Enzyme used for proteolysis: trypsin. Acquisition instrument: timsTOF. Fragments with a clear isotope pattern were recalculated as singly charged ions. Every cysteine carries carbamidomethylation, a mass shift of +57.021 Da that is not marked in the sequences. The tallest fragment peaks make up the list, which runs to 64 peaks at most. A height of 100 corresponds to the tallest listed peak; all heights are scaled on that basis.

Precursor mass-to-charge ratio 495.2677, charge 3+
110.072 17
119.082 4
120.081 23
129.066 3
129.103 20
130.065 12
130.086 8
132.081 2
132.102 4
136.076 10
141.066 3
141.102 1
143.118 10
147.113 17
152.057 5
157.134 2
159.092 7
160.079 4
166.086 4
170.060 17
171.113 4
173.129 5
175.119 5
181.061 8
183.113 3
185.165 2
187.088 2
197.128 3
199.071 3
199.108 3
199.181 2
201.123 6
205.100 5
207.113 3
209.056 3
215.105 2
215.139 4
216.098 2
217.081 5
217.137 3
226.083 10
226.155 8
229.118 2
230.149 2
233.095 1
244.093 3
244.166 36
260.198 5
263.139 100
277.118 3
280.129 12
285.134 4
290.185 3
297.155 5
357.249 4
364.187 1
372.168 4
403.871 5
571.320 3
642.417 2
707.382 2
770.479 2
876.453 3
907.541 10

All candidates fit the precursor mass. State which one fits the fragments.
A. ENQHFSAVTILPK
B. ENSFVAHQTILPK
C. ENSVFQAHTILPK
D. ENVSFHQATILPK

Choice D (ENVSFHQATILPK). Totals of matched b and y ions: 4 for A, 5 for B, 5 for C and 8 for D.

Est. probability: 0.99
Identified fragments: 147.113 y1 +K, 244.166 y2 +P, 357.249 y3 +L, 642.417 y6 +ATI, 770.479 y7 +Q, 907.541 y8 +H, 571.320 y10(2+) +SF, 244.093 b2 +EN, 129.103 y1-H2O, 130.086 y1-NH3, 226.155 y2-H2O, 226.083 b2-H2O, 216.098 a2, 372.168 internal-SFH, 110.072 H immonium, 120.081 F immonium